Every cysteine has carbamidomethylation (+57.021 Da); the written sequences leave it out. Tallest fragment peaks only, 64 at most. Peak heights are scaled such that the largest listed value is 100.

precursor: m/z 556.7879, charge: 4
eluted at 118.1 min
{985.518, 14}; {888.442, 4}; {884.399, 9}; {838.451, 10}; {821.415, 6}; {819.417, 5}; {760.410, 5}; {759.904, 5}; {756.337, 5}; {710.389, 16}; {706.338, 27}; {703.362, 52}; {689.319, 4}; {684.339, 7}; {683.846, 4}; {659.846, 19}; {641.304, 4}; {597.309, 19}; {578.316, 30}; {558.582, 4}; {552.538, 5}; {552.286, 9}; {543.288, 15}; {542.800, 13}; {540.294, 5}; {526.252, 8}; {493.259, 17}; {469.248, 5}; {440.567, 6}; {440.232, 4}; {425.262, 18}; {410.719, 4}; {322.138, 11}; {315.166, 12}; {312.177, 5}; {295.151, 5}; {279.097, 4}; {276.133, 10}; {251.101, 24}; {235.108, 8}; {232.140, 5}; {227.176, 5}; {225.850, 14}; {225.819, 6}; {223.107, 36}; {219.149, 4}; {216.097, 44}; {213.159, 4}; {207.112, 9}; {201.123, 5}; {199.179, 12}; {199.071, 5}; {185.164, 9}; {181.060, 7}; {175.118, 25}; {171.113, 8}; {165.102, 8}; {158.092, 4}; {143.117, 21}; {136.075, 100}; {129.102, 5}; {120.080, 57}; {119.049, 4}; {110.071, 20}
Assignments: 175.118 y1 +R, 312.177 y2 +H, 425.262 y3 +L, 540.294 y4 +D, 597.309 y5 +G, 710.389 y6 +L, 838.451 y7 +Q, 985.518 y8 +F, 493.259 y8(2+), 542.800 y9(2+) +V, 578.316 y10(2+) +A, 659.846 y11(2+) +Y, 440.232 y11(3+), 703.362 y12(2+) +S, 469.248 y12(3+), 759.904 y13(2+) +L, 216.097 b2 +SQ, 315.166 b3 +V, 706.338 b6 +LDY, 819.417 b7 +L, 158.092 y1-NH3, 295.151 y2-NH3, 821.415 y7-NH3, 410.719 y7-H2O(2+), 199.071 b2-NH3, 526.252 b5-NH3, 689.319 b6-NH3, 888.442 b8-H2O, 552.286 precursor-H2O(4+), 552.538 precursor-NH3(4+), 143.117 internal AV-CO, 171.113 internal AV, 185.164 internal VL-CO, 201.123 internal LS, 207.112 internal YA-CO, 213.159 internal VL, 223.107 internal SY-CO, 235.108 internal YA, 251.101 internal SY, 276.133 internal FQ, 279.097 internal DY, 322.138 internal SYA, 110.071 Imm-H, 120.080 Imm-F, 136.075 Imm-Y, 440.567 y11(3+) iso1, 760.410 y13(2+) iso1
Ranked matches: {"SQVLDYLSYAVFQLGDLHR": "near certain, 99%"}
Mods: none
Elemental formula: C102H154N26O30
Calculated mass: 2223.1324 Da
Source protein: Prolyl 4-hydroxylase subunit alpha-2 (P4HA2, O15460)
Protein positions: 207-225
Order not shown by the fragments: S1-Q2, L4-Y6

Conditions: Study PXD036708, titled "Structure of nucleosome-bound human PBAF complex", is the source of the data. This sample is of Homo sapiens origin. Sample conditions: strain: Expi293F; material: purified recombinant PBAF complex bound to acetylated nucleosome; treatment: DSS cross-linking with ADP-BeF3. The sample was digested using trypsin. The fragmentation method was HCD, and the measurements were made on Q Exactive.